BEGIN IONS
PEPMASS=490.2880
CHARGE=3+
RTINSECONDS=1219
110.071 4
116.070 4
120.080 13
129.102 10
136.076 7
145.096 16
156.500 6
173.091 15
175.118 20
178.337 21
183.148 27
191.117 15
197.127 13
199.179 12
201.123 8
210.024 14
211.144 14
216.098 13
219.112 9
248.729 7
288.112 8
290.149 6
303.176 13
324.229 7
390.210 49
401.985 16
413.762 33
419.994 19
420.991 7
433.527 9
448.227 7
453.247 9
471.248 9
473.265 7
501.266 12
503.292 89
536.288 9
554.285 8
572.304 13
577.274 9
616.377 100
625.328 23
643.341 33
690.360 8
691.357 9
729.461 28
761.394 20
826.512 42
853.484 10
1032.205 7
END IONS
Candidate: TASQLAAPIIISQR
Confidence in the match: secure, 99%
Mods: none; Molecular formula: C64H113N19O20; Calculated monoisotopic mass: 1467.8409 Da; Error: +0.8 ppm; Matched intensity: 65%; Bonds covered: 10 of 13; Species: Homo sapiens; Order taken from the database: T1-A2, S3-L5
Annotated peaks: [(145.096, "a2"), (173.091, "b2"), (175.118, "y1"), (183.148, "int(PI-28)"), (201.123, "int(IS)"), (211.144, "int(PI)"), (216.098, "int(SQ)"), (303.176, "y2"), (324.229, "int(PII)"), (390.210, "y3"), (413.762, "y7^2"), (501.266, "b5"), (503.292, "y4"), (572.304, "b6"), (616.377, "y5"), (625.328, "b7-18"), (643.341, "b7"), (729.461, "y6"), (826.512, "y7"), (853.484, "b9")]

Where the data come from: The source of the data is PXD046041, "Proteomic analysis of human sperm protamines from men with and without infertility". The sample analysed here came from Homo sapiens. The sample: material: sperm; extract: acid-extracted protamines, gel bands of protamine 1 and 2. Digestion of the proteins employed trypsin. The measurements were made on Orbitrap Fusion Lumos.